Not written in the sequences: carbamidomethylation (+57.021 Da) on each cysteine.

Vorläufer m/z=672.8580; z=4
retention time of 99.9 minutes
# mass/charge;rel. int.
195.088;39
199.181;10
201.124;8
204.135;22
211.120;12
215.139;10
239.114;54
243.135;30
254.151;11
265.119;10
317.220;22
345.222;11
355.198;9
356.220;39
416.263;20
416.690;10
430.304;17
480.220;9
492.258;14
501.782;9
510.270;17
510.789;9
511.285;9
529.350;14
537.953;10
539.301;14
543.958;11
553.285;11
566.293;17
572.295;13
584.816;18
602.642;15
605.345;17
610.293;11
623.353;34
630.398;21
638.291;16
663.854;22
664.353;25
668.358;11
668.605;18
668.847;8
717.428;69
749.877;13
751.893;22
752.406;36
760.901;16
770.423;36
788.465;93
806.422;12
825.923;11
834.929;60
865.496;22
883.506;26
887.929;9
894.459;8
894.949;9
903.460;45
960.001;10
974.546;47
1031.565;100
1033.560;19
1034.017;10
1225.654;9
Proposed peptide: HTASLIFLHGLGDTGHGWASTIAGIR
Confidence in the match: 99%
Mods: none | Molecular formula: C121H186N36O34 | Calculated monoisotopic mass: 2687.3932 Da | Error: +3.6 ppm | Share of listed intensity explained: 79% | Backbone bonds with an ion: 19 of 25 | Protein match: palmitoyl-protein hydrolase (692950, Q2F5Q1) | Position in protein: 14-39 | Organism: Bombyx mori | Residues whose order the peaks leave open: H1-T2, A3-L5, G12-D13, G24-R26
Assigned peaks: internal HG at 195.088, internal SL at 201.124, a2 at 211.120, internal TI at 215.139, b2 at 239.114, y3 at 345.222, y4 at 416.263, b5-H2O at 492.258, b9-H2O++ at 501.782, b5 at 510.270, b9++ at 510.789, y5 at 529.350, y16+++ at 537.953, b10++ at 539.301, b16+++ at 553.285, b17+++ at 572.295, y11++ at 584.816, y18+++ at 602.642, b6-H2O at 605.345, b6 at 623.353, y6 at 630.398, y13++ at 663.854, y13++ 13C at 664.353, p-H2O++++ at 668.358, p-NH3++++ at 668.605, y7 at 717.428, y15++ at 749.877, b15-H2O++ at 751.893, b7-H2O at 752.406, b15++ at 760.901, b7 at 770.423, y8 at 788.465, y16++ at 806.422, y17-H2O++ at 825.923, y17++ at 834.929, b8-H2O at 865.496, b8 at 883.506, y18-H2O++ at 894.459, y18-NH3++ at 894.949, y18++ at 903.460, y19++ at 960.001, y9 at 974.546, y10 at 1031.565, y12 at 1225.654

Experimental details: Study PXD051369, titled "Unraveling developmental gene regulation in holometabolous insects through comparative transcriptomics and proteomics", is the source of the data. The biological source of the sample is Bombyx mori. Sample conditions: material: whole animal; time: pupa, day 3 post-pupation; stage: pupa. The protein sample was treated with trypsin for digestion. Recorded with HCD fragmentation (instrument: Orbitrap Exploris 480).